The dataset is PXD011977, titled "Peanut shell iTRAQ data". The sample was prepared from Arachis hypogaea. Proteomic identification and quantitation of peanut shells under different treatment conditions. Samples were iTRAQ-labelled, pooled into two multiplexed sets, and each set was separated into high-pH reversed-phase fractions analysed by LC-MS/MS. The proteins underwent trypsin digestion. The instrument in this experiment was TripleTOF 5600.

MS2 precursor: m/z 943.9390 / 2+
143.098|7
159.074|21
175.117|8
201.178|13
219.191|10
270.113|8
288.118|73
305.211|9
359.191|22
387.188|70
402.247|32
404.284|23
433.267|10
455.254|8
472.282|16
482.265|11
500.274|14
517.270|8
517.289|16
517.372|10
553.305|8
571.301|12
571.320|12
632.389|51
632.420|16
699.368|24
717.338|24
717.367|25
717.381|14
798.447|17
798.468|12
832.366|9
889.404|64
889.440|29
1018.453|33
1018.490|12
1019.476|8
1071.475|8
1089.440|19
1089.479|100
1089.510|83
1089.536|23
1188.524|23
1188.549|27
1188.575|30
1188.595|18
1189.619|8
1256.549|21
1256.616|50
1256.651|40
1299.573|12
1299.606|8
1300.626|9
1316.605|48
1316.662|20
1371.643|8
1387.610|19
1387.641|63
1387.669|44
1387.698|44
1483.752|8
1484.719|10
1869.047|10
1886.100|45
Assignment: TGEVIAQVAEGDAEDINR (0.99)
Mods: none
Precursor mass error: -20.3 ppm
Share of listed intensity explained: 46%
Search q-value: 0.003
From protein: aldehyde dehydrogenase (NAD(+)) (Ahy_B01g054897, A0A445AUI1)
Peak labels:
143.098|7 (?)
159.074|21 (b2+)
175.117|8 (y1+)
201.178|13 (?)
219.191|10 (?)
270.113|8 (b3-H2O+)
288.118|73 (b3+)
305.211|9 (?)
359.191|22 (a4+)
387.188|70 (b4+)
402.247|32 (y3+)
404.284|23 (?)
433.267|10 (?)
455.254|8 (?)
472.282|16 (?)
482.265|11 (b5-H2O+)
500.274|14 (b5+)
517.270|8 (y4+)
517.289|16 (?)
517.372|10 (?)
553.305|8 (b6-H2O+)
571.301|12 (b6+)
571.320|12 (?)
632.389|51 (?)
632.420|16 (?)
699.368|24 (b7+)
717.338|24 (?)
717.367|25 (y6+)
717.381|14 (?)
798.447|17 (b8+)
798.468|12 (?)
832.366|9 (y7+)
889.404|64 (y8+)
889.440|29 (?)
1018.453|33 (y9+)
1018.490|12 (?)
1019.476|8 (?)
1071.475|8 (y10-H2O+)
1089.440|19 (?)
1089.479|100 (y10+)
1089.510|83 (?)
1089.536|23 (?)
1188.524|23 (?)
1188.549|27 (y11+)
1188.575|30 (?)
1188.595|18 (?)
1189.619|8 (?)
1256.549|21 (?)
1256.616|50 (?)
1256.651|40 (?)
1299.573|12 (y12-NH3+)
1299.606|8 (?)
1300.626|9 (?)
1316.605|48 (y12+)
1316.662|20 (?)
1371.643|8 (?)
1387.610|19 (?)
1387.641|63 (y13+)
1387.669|44 (?)
1387.698|44 (?)
1483.752|8 (?)
1484.719|10 (?)
1869.047|10 (?)
1886.100|45 (?)